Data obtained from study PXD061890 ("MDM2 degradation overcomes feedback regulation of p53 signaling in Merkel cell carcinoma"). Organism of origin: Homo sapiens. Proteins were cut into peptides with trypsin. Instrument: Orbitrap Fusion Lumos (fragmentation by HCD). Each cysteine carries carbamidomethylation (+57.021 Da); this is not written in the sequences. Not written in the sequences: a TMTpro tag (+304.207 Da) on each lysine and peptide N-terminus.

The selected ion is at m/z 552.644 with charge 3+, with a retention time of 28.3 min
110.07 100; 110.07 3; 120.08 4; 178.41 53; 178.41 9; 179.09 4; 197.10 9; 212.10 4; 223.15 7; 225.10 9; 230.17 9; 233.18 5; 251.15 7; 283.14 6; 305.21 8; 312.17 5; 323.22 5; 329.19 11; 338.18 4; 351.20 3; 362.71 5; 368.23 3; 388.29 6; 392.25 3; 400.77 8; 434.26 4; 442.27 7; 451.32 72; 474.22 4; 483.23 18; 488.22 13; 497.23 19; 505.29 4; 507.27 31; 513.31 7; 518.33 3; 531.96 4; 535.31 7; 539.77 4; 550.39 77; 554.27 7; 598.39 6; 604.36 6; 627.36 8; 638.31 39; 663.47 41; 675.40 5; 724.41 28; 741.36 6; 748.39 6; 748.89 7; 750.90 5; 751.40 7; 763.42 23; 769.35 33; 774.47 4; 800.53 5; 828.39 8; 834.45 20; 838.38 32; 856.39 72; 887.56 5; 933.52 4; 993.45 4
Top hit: SDMMSHLVK
Certainty: confident
Close rivals: nothing close
Modifications: only the fixed ones
Matched intensity: 65%
Bonds covered: 8 of 8
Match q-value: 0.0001
Organism: Homo sapiens
Fragment annotation: y1 451.32, y2 550.39, y3 663.47, y4 800.53, y4++ 400.77, y5 887.56, b1 392.25, b2 507.27, b3 638.31, b4 769.35, b5 856.39, b6 993.45, b6++ 497.23, b5-H2O 838.38, b6-H2O++ 488.22, a4 741.36, a5 828.39, internal-SH-CO 197.10, internal-HL-CO 223.15, internal-SH 225.10, internal-HL 251.15, internal-SHL 338.18, H immonium 110.07, whole tag 305.21
Likely co-fragmented peptide: ETIDAVPNAIPGR (3+), giving y3 329.19, y4 442.27, y5 513.31, b2 535.31, y6 627.36, y7 724.41, b4 763.42, b5 834.45, b6 933.52